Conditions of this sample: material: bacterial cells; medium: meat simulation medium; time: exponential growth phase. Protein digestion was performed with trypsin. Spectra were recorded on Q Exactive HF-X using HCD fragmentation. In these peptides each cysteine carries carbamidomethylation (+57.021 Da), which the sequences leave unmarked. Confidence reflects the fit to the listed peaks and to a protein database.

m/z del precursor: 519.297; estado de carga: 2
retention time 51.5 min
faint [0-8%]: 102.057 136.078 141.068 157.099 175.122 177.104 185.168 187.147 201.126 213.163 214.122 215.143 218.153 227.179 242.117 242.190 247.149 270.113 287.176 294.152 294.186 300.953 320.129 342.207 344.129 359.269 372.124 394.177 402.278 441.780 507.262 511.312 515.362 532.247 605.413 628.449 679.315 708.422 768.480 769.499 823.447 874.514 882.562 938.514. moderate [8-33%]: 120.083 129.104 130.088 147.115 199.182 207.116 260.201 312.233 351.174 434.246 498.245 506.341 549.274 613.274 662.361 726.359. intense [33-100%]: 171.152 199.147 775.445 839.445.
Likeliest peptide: VVLIDFGM(ox)K [99%]
Modifications: oxidation on M8
Molecular formula: C48H80N10O13S
Calculated mass: 1036.5627 Da
Explained intensity: 77%
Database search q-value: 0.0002
Precursor neutral mass: 1036.579 Da
Stretches of unproven order: none
What each peak is:
m/z 120.083: imm. F
m/z 129.104: y1-H2O
m/z 130.088: y1-NH3
m/z 147.115: y1
m/z 171.152: a2
m/z 185.168: int. VL-CO
m/z 199.147: b2
m/z 199.182: int. LI-CO
m/z 213.163: int. VL
m/z 227.179: int. LI
m/z 287.176: y3-CH4SO
m/z 294.152: y2
m/z 312.233: b3
m/z 320.129: int. DFG
m/z 342.207: int. LID
m/z 351.174: y3
m/z 434.246: y4-CH4SO
m/z 498.245: y4
m/z 549.274: y5-CH4SO
m/z 613.274: y5
m/z 662.361: y6-CH4SO
m/z 726.359: y6
m/z 775.445: y7-CH4SO
m/z 839.445: y7
m/z 874.514: y8-CH4SO
m/z 938.514: y8